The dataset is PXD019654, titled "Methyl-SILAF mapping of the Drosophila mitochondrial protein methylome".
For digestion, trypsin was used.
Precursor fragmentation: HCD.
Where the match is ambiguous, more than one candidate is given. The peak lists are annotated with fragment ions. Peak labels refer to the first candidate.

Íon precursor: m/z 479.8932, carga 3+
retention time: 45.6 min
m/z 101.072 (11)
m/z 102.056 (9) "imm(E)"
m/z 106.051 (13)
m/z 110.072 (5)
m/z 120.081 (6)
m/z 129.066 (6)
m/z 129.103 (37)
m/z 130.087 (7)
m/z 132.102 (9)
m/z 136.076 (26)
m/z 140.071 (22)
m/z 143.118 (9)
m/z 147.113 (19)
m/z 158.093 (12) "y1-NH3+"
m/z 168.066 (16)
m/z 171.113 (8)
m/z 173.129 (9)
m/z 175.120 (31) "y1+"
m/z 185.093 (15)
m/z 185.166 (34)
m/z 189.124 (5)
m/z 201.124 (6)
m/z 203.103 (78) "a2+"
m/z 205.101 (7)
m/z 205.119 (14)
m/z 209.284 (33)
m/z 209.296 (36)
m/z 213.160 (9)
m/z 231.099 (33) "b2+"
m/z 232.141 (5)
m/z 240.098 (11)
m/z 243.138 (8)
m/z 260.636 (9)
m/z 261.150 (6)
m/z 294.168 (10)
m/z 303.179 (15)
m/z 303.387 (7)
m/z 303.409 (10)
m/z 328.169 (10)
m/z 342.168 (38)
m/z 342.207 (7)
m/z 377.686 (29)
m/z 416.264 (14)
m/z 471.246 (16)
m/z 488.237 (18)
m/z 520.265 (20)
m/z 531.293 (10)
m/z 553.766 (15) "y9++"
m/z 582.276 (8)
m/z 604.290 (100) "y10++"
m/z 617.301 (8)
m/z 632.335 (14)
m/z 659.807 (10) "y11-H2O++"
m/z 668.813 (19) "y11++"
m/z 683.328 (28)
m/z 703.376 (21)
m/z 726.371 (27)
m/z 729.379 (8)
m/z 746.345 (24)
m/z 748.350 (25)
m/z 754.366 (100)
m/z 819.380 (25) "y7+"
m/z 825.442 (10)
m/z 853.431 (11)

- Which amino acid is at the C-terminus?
  Arginine [R].

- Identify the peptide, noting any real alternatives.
  TETMRPC[Carbamidomethyl]TNATR
Estimated confidence: 99%

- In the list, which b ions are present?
  b2.

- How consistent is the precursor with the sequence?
  The error is +5.4 ppm relative to the theoretical m/z of 479.8906.

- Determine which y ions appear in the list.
  y1, y7, y9, y10 and y11.

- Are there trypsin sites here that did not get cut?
  There are none.